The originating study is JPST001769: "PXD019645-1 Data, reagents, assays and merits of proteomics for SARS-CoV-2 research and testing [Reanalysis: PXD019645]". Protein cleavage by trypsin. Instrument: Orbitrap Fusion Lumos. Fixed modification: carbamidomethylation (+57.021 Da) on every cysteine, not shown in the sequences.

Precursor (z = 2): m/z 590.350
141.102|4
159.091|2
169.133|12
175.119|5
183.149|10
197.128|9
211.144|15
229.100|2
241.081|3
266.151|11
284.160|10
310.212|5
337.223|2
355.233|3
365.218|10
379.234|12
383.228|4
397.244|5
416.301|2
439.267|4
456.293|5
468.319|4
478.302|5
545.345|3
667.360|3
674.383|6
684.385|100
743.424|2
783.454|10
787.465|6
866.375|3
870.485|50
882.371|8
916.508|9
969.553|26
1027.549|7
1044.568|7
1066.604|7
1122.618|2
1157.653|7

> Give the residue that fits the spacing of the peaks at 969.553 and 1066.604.
Measured gap 97.051 versus residue mass 97.053: a match to proline (P).

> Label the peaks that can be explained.
175.119 = y1 +R | 456.293 = y4 +PIA | 684.385 = y6 +PM | 783.454 = y7 +V | 870.485 = y8 +S | 969.553 = y9 +V | 1066.604 = y10 +P | 211.144 = b2 +LP | 310.212 = b3 +V | 397.244 = b4 +S | 439.267 = y4-NH3 | 667.360 = y6-NH3 | 379.234 = b4-H2O | 478.302 = b5-H2O | 183.149 = a2 | 169.133 = int PV-CO | 197.128 = int PV | 229.100 = int PM | 266.151 = int PVS-H2O | 284.160 = int PVS | 383.228 = int PVSV

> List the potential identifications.
LPVSVPMPIAR - very strong, 99%

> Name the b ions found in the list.
b2, b3 and b4.

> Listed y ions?
y1, y4, y6, y7, y8, y9 and y10.

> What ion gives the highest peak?
The annotation at m/z 684.385 is y6, which stands for the last 6 residues (PMPIAR), charge 1+.

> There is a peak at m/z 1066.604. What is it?
That's y10 at m/z 1066.604, in other words the last 10 residues (PVSVPMPIAR), charge 1+.